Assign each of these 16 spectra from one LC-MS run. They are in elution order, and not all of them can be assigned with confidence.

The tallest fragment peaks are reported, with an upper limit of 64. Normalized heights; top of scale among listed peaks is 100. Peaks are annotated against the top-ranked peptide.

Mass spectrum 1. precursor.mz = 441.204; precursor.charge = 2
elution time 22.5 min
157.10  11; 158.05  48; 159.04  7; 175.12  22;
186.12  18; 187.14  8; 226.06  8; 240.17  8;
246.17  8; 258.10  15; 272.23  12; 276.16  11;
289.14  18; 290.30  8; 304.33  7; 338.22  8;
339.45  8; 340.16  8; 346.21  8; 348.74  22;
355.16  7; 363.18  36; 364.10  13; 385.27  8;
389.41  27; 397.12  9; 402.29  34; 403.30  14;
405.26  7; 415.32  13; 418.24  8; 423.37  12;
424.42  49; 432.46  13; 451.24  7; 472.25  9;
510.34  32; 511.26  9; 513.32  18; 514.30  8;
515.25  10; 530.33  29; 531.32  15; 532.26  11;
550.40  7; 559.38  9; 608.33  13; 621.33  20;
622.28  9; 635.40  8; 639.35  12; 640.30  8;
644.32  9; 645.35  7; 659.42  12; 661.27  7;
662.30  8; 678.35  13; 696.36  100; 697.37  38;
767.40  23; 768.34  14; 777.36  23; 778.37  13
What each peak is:
a2 158.05
b2 186.12
b3-NH3 226.06
y2 276.16
y3-NH3 346.21
y6^2+ 348.74
b4-NH3 355.16
y3 363.18
p-H2O^2+ 432.46
y4 510.34
y4 isotope 511.26
y5-H2O 621.33
y5 639.35
y6-H2O 678.35
y6 696.36
y6 isotope 697.37
y7 767.40
y7 isotope 768.34
Matches:
1. NAGEFSEK [0.98]
Chemical formula: C37H56N10O15
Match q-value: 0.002

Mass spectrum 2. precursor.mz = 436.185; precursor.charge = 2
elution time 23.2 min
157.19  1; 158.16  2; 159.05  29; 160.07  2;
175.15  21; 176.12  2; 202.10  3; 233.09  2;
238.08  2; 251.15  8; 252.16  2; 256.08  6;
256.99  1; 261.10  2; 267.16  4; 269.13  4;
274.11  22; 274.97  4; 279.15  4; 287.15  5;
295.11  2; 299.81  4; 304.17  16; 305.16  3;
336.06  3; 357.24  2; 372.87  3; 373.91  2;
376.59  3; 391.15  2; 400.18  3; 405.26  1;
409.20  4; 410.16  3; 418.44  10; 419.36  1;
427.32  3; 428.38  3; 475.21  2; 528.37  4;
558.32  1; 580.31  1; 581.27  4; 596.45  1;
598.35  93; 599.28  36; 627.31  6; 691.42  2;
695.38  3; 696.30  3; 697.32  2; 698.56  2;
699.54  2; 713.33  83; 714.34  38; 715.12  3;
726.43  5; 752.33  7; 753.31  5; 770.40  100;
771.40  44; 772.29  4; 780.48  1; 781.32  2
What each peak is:
y1-NH3 158.16
b2 159.05
y1 175.15
b3-H2O 256.08
b3 274.11
y2-NH3 287.15
y2 304.17
a4 409.20
y4-NH3 581.27
y4 598.35
y4 isotope 599.28
y5-H2O 695.38
y5-NH3 696.30
y5 713.33
y5 isotope 714.34
y6-H2O 752.33
y6 770.40
y6 isotope 771.40
Matches:
1. TGDYMER [0.85]
2. something unlisted [0.15]
Chemical formula: C35H54N10O14S
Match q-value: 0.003

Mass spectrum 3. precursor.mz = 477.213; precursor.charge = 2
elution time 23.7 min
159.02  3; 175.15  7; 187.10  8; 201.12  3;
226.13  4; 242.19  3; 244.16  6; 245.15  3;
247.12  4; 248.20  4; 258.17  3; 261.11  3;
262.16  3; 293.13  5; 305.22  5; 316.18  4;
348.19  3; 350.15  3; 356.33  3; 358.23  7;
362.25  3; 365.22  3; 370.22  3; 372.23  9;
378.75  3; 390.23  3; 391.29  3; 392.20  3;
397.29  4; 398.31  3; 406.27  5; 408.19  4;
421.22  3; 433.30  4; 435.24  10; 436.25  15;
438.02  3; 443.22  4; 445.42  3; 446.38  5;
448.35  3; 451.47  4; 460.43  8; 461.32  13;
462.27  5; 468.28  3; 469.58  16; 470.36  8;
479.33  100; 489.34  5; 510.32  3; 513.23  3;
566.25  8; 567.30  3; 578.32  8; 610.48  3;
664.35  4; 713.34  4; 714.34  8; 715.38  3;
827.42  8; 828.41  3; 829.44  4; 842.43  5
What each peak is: -
Matches: unidentified

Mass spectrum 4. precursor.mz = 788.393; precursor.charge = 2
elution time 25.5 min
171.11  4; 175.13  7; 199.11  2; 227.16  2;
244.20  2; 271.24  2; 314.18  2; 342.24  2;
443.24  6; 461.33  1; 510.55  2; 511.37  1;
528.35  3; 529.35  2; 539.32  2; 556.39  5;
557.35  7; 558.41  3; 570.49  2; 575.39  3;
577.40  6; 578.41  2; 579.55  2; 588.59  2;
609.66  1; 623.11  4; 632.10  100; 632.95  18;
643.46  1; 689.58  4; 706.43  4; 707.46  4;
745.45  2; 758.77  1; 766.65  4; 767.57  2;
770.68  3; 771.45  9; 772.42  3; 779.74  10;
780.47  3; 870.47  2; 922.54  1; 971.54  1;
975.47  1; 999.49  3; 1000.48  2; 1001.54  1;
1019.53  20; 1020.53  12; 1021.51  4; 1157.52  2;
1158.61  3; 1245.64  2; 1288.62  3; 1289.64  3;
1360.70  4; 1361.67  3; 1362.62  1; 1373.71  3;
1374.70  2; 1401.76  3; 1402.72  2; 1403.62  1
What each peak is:
a2 171.11
y1 175.13
y2-NH3 271.24
b3 314.18
b5-H2O 539.32
b5 557.35
b5 isotope 558.41
y5 577.40
y5 isotope 578.41
y11^2+ 632.10
y12^2+ 689.58
y6 706.43
p-H2O^2+ 779.74
b8 870.47
b9 999.49
b9 isotope 1000.48
y9 1019.53
y9 isotope 1020.53
y10-NH3 1158.61
b12 1288.62
b12 isotope 1289.64
y12-NH3 1360.70
y12-NH3 isotope 1361.67
a13 1373.71
b13 1401.76
b13 isotope 1402.72
Matches:
1. VVDSRPSEEGTMIR [0.99]
Chemical formula: C64H110N20O24S
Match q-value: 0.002

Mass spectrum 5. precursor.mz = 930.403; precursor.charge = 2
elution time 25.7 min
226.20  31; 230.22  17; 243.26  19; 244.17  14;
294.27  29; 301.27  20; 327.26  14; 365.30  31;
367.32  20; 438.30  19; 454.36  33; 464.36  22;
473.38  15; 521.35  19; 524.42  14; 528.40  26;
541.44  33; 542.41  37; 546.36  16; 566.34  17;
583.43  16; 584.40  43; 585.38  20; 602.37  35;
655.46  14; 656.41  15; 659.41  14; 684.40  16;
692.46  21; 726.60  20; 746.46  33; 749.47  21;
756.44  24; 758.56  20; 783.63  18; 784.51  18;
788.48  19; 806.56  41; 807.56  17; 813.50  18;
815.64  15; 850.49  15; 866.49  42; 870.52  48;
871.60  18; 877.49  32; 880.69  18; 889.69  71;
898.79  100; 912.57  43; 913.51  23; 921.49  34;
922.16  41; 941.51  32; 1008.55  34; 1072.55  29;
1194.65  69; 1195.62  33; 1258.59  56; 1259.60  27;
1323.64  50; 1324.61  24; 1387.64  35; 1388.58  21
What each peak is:
y2 294.27
b3-H2O 327.26
y3 365.30
b4 473.38
b10^2+ 524.42
y4 528.40
b5-H2O 584.40
b5 602.37
y5 or b6 659.41
y6 756.44
y14^2+ 758.56
b7 788.48
y7 813.50
y15^2+ 815.64
y8 870.52
y8 isotope 871.60
p-H2O^2+ 921.49
y9 941.51
y10 1072.55
y12 1258.59
y12 isotope 1259.60
y13 1387.64
y13 isotope 1388.58
Matches:
1. ETNKEGEMAGGPMYAM(ox)K [0.99]
Chemical formula: C76H122N20O28S3
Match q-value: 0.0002

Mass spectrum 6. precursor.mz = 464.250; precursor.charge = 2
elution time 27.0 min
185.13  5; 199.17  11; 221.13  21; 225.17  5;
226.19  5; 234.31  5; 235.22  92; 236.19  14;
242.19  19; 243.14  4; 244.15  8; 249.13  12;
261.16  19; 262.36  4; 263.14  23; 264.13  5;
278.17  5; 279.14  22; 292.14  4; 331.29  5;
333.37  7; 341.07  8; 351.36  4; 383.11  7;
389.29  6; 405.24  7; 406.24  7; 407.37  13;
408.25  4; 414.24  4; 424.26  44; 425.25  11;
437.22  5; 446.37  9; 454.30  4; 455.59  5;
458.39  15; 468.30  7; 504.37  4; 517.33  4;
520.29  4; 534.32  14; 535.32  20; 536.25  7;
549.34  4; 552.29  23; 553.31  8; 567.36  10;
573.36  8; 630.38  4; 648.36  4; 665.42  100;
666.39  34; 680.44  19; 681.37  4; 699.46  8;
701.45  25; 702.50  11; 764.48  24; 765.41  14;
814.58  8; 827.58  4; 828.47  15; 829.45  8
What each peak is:
a2 235.22
y2-NH3 244.15
y2 261.16
b2 263.14
y3 424.26
y3 isotope 425.25
b4 504.37
y4-H2O 534.32
y4-NH3 535.32
y4-NH3 isotope 536.25
y4 552.29
y4 isotope 553.31
y5-NH3 648.36
y5 665.42
y5 isotope 666.39
y6 764.48
y6 isotope 765.41
Matches:
1. YVIQYNK [0.85]
2. something unlisted [0.15]
Chemical formula: C44H66N10O12
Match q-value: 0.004

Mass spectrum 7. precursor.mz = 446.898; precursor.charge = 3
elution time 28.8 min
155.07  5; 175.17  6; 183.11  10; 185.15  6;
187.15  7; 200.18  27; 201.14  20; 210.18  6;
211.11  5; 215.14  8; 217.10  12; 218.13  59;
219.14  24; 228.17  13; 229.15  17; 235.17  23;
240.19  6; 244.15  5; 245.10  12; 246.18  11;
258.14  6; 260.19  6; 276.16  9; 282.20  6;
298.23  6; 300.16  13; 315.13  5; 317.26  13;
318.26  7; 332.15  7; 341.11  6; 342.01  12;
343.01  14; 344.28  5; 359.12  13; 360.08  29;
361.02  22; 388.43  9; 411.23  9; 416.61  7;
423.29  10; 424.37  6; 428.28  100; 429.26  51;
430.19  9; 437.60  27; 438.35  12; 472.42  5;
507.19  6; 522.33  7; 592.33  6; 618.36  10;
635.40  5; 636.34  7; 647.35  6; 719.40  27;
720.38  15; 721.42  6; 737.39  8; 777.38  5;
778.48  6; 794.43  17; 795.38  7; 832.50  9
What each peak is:
a2 235.17
b2-H2O 245.10
y2-NH3 258.14
b3-H2O or y6^2+ 360.08
y3 388.43
b4 507.19
y5 618.36
y6 719.40
y6 isotope 720.38
y7 832.50
Matches:
1. YVDEITDDLKK [0.90]
Chemical formula: C59H95N13O22
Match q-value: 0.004

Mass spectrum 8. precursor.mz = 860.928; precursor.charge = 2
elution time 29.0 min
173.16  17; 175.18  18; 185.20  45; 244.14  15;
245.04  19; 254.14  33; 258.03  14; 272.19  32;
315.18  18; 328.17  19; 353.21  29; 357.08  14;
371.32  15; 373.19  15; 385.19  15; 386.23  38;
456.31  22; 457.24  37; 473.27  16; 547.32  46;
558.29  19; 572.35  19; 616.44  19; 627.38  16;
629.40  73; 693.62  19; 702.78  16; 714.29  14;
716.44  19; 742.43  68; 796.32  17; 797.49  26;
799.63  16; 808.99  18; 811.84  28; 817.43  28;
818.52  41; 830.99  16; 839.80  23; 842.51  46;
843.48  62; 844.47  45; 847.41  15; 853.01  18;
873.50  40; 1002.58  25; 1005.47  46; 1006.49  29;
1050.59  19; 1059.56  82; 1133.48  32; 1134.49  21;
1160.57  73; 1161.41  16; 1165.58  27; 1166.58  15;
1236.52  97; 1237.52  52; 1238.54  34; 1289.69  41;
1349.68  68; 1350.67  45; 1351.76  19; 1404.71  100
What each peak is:
y1 175.18
y2-H2O 254.14
b3 258.03
y2 272.19
b4 315.18
y3 385.19
a5 473.27
b6 572.35
y5-H2O 627.38
b7 629.40
y6 716.44
b11 1005.47
b11 isotope 1006.49
Matches:
1. VASGWAGDGFGAM(ox)LIPR [0.65]
2. VASGW(ox)AGDGFGAMLIPR [0.10]
3. something unlisted [0.25]
The site of the modification is ambiguous.

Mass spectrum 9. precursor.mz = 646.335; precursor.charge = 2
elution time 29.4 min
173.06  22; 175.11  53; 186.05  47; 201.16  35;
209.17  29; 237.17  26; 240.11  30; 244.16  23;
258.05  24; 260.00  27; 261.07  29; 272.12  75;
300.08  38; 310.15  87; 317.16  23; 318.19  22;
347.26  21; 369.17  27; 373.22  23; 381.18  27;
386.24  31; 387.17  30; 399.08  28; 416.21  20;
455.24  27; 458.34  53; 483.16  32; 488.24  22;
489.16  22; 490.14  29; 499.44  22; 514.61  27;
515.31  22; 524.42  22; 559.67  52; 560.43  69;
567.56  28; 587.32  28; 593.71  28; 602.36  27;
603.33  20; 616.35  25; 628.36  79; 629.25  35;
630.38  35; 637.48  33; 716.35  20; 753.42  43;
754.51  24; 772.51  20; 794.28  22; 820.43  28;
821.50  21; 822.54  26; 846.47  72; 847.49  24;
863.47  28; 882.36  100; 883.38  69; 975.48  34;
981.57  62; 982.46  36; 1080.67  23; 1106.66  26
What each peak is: -
Matches: not identified

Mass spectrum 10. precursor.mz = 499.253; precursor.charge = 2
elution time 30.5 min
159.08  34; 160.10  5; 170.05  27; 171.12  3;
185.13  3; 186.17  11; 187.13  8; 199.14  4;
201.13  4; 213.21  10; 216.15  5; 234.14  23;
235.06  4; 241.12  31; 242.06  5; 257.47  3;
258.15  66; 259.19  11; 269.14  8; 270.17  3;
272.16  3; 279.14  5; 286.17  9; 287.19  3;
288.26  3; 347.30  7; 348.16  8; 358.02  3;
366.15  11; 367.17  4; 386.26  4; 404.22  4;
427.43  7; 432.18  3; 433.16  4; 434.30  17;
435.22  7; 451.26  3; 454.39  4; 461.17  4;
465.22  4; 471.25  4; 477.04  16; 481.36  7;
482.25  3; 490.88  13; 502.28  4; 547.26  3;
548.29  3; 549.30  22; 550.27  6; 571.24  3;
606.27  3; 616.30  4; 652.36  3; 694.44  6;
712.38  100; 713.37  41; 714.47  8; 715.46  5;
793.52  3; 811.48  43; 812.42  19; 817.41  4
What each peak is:
y2-H2O 216.15
y2 234.14
a2 258.15
b2 286.17
y3 347.30
y4 434.30
y4 isotope 435.22
y5 549.30
y5 isotope 550.27
y6-H2O 694.44
y6 712.38
y6 isotope 713.37
y7-H2O 793.52
y7 811.48
y7 isotope 812.42
Matches:
1. WVYDSISK [0.98]
Chemical formula: C47H68N10O14
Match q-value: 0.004

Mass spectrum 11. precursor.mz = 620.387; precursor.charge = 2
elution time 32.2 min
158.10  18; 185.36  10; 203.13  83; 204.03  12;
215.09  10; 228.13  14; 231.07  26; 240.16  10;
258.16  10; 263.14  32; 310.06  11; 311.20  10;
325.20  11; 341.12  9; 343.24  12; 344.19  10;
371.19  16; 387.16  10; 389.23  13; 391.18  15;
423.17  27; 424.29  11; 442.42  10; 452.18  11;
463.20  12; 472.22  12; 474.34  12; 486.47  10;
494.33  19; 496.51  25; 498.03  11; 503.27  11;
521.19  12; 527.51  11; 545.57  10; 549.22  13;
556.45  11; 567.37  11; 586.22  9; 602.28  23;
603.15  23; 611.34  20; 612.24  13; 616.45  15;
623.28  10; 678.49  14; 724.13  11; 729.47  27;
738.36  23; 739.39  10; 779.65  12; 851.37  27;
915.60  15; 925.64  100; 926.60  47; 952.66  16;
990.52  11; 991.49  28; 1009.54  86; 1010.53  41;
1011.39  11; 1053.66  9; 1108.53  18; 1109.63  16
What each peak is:
y2-H2O 228.13
b5-NH3 494.33
y5 503.27
y10^2+ 527.51
p-H2O^2+ 611.34
y6 616.45
y7 729.47
y9 925.64
y9 isotope 926.60
y10 1053.66
Matches:
1. GEKPVILGSIVK [0.60]
2. something unlisted [0.40]

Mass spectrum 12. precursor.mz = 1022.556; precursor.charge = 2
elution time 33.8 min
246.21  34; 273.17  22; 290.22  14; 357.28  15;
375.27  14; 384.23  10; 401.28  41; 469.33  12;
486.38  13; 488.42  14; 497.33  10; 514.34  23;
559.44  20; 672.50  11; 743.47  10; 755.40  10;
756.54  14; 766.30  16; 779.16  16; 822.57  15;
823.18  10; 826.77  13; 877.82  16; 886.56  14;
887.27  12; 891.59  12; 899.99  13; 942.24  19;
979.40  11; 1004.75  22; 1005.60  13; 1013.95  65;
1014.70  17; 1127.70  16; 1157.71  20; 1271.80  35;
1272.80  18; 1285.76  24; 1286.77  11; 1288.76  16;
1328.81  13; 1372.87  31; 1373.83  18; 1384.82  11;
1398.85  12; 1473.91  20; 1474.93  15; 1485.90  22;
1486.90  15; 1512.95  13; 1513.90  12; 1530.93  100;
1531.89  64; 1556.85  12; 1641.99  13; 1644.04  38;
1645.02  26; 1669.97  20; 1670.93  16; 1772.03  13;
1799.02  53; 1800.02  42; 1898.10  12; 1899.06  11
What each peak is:
y2 246.21
b3 273.17
y3-H2O 357.28
y3 375.27
b4-NH3 384.23
b4 401.28
a5 486.38
y4 488.42
b5-NH3 497.33
b5 514.34
y5 559.44
b7 672.50
b15^2+ 743.47
b8-H2O 755.40
b8-NH3 756.54
y15^2+ 766.30
b16^2+ 779.16
y16^2+ 822.57
y17^2+ 886.56
y19^2+ 979.40
p-H2O^2+ 1013.95
y10 1127.70
y12 1271.80
y12 isotope 1272.80
a14 1328.81
y13 1372.87
y13 isotope 1373.83
y14 1473.91
y14 isotope 1474.93
b15 1485.90
b15 isotope 1486.90
y15-H2O 1512.95
y15 1530.93
y15 isotope 1531.89
b16 1556.85
a17 1641.99
y16 1644.04
y16 isotope 1645.02
b17 1669.97
b17 isotope 1670.93
y17 1772.03
b18 1799.02
b18 isotope 1800.02
b19 1898.10
b19 isotope 1899.06
Matches:
1. SGQQLGTTGSGLRLEALEVK [0.99]
Chemical formula: C86H150N26O31
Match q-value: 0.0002

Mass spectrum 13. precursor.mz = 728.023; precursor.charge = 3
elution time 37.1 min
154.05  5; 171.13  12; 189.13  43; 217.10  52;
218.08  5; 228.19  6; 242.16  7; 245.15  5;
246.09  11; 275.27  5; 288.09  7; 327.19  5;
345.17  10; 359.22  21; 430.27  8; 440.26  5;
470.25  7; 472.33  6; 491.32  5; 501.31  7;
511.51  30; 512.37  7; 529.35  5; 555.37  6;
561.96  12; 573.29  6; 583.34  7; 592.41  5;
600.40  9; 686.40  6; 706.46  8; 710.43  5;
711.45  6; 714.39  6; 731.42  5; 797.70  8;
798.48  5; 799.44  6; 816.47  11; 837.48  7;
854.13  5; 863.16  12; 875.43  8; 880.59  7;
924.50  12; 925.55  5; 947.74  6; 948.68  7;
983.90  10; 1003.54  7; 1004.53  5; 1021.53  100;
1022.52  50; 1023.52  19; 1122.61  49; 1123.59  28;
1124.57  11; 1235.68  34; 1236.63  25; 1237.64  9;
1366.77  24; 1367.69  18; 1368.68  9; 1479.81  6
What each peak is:
a2 189.13
b2 217.10
y4^2+ 246.09
y2 275.27
b3 288.09
b4-H2O 327.19
b4 345.17
a5 430.27
b5-H2O 440.26
y4 491.32
y9^2+ 511.51
y10^2+ 561.96
y5 592.41
b7-NH3 686.40
y6 706.46
y13-H2O^2+ 731.42
y14^2+ 797.70
b8-NH3 799.44
b8 816.47
y7 837.48
y15-H2O^2+ 854.13
y15^2+ 863.16
y8 924.50
y8 isotope 925.55
y18^2+ 983.90
y9-H2O 1003.54
y9 1021.53
y9 isotope 1022.52
y10 1122.61
y10 isotope 1123.59
y11 1235.68
y11 isotope 1236.63
y12 1366.77
y12 isotope 1367.69
y13 1479.81
Matches:
1. SEAGLMNLMLTPSMNTSEKK [0.99]
Chemical formula: C90H156N24O32S3
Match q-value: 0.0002

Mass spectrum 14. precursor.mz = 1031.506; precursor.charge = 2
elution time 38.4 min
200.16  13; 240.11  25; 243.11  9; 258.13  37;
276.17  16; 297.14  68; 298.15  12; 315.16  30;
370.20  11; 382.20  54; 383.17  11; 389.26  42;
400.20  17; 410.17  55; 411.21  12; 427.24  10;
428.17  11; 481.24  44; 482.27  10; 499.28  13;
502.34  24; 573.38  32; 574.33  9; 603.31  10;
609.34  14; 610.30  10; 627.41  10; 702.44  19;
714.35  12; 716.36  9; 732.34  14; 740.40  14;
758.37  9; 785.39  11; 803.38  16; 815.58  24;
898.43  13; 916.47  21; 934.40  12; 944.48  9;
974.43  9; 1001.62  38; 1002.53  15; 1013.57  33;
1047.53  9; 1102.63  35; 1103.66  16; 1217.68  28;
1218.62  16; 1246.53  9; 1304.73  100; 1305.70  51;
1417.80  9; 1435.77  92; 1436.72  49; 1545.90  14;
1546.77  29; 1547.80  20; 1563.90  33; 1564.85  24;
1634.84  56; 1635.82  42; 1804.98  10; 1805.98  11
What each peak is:
b2-H2O 240.11
b2 258.13
y2 276.17
b3-H2O 297.14
b3 315.16
y3 389.26
a4 400.20
b4-H2O 410.17
b4 428.17
b5-H2O 481.24
b5 499.28
y4 502.34
y5 573.38
y5 isotope 574.33
b6-H2O 609.34
b6 627.41
y6 702.44
b7-H2O 740.40
b7 758.37
y7 815.58
y8 944.48
y9 1001.62
y9 isotope 1002.53
y10 1102.63
y10 isotope 1103.66
y11 1217.68
y11 isotope 1218.62
y12 1304.73
y12 isotope 1305.70
y13-H2O 1417.80
y13 1435.77
y13 isotope 1436.72
y14-NH3 1546.77
y14-NH3 isotope 1547.80
y14 1563.90
y14 isotope 1564.85
y15 1634.84
y15 isotope 1635.82
y17 1804.98
y17 isotope 1805.98
Matches:
1. EQGLAQMSDTGELEAIIEK [0.99]
Chemical formula: C86H144N22O34S
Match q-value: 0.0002

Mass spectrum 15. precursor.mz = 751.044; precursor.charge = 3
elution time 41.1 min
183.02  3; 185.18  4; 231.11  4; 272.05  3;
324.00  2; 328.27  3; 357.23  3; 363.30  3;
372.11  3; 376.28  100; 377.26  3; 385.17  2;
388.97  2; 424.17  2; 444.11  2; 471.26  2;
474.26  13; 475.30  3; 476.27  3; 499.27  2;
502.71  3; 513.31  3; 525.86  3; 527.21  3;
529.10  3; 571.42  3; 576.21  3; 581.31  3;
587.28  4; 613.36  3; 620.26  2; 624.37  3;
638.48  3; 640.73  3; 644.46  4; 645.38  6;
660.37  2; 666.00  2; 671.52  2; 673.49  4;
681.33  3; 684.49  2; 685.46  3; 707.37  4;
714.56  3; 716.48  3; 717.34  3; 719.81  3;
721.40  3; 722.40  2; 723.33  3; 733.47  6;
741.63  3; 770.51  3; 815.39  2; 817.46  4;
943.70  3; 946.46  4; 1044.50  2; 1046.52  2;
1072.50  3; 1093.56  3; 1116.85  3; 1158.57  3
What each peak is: -
Matches: no peptide assigned

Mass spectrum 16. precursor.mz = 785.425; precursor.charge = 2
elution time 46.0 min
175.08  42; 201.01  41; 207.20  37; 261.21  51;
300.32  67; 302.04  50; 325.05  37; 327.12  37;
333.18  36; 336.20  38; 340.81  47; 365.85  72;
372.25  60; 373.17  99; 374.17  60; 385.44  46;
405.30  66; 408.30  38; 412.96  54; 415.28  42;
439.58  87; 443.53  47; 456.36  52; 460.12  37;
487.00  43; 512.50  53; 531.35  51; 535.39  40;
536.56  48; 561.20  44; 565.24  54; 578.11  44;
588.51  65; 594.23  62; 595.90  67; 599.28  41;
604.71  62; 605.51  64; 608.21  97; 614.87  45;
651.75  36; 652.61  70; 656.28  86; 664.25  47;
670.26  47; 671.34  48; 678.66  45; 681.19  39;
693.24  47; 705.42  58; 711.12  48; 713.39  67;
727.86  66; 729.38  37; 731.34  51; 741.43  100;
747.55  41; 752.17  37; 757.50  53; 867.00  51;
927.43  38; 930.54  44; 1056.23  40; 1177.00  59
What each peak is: -
Matches: unidentified

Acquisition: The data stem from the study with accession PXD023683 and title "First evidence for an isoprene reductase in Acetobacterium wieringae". Protease used: trypsin. The peptide ions were fragmented by HCD; the mass spectrometer was Orbitrap Fusion Lumos. Fragment m/z values are accurate only to about 0.5.